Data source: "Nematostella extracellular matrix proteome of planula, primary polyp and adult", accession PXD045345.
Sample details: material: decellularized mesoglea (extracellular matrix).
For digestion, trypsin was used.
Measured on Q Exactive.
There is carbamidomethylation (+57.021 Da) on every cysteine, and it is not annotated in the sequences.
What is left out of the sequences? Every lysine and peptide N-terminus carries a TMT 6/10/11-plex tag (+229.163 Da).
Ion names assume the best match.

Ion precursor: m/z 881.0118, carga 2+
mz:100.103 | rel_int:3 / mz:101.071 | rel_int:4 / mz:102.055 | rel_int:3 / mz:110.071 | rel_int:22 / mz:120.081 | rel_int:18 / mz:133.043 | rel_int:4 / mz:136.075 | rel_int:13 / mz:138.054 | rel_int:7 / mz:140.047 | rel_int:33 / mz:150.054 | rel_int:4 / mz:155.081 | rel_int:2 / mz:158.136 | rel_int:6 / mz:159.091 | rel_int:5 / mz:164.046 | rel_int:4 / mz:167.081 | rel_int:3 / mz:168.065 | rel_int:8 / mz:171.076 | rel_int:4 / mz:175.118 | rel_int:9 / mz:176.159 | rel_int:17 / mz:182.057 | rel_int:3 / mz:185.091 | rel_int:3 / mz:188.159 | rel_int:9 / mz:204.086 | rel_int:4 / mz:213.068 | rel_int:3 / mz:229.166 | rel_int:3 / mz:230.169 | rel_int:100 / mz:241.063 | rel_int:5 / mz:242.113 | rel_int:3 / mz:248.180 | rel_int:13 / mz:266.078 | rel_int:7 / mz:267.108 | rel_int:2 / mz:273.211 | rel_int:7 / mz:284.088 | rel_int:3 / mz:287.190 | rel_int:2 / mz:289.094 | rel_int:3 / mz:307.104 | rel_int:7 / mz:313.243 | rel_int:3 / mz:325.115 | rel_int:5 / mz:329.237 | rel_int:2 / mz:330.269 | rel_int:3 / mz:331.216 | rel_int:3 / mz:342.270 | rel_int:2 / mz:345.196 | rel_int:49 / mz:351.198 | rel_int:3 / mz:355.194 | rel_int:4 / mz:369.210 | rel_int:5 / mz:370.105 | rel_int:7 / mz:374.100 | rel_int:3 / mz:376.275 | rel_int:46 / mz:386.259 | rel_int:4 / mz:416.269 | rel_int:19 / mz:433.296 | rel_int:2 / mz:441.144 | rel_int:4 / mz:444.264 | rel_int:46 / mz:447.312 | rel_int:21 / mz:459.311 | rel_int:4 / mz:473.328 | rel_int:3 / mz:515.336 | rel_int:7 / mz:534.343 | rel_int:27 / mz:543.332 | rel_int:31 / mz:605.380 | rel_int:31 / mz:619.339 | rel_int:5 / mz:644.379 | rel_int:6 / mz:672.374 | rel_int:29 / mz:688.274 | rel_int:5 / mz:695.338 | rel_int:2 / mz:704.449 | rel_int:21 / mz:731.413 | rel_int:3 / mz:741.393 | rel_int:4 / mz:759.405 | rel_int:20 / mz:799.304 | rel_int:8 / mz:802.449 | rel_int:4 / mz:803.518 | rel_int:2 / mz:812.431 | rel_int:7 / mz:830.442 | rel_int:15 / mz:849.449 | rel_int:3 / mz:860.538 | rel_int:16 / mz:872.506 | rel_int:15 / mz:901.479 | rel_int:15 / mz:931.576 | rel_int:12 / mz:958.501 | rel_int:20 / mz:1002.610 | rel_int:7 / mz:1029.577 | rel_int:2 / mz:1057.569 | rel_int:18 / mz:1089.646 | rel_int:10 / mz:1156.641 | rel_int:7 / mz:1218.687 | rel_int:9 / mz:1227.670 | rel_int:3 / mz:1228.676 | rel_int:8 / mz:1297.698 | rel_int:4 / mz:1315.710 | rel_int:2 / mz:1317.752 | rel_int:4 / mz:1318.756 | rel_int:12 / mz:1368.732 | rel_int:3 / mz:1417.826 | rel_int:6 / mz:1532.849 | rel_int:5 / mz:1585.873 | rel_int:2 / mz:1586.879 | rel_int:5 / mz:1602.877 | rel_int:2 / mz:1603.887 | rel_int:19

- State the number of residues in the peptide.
  It has 14 residues.

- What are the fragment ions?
  y1 +K = 376.275; y2 +A = 447.312; y3 +S = 534.343; y4 +A = 605.380; y5 +V = 704.449; y6 +V = 803.518; y7 +G = 860.538; y8 +A = 931.576; y9 +A = 1002.610; y10 +S = 1089.646; y11 +E = 1218.687; y12 +V = 1317.752; b1 +D = 345.196; b2 +V = 444.264; b3 +V = 543.332; b4 +E = 672.374; b5 +S = 759.405; b6 +A = 830.442; b7 +A = 901.479; b8 +G = 958.501; b9 +V = 1057.569; b10 +V = 1156.641; b11 +A = 1227.670; b5-H2O = 741.393; b6-H2O = 812.431; a2 = 416.269; a3 = 515.336; a4 = 644.379; a5 = 731.413; a6 = 802.449; a9 = 1029.577; immonium E = 102.055; cleaved tag = 230.169

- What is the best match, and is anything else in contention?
  DVVESAAGVVASAK
Confidence: secure

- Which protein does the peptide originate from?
  I/LWEQ domain-containing protein (NEMVEDRAFT_v1g123513, A7SM91), residues 178 to 191.

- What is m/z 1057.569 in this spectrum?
  That peak, m/z 1057.569, is b9: the first 9 residues (DVVESAAGV), charge 1+.

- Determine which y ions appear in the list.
  y1, y2, y3, y4, y5, y6, y7, y8, y9, y10, y11 and y12.

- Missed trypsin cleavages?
  It has none.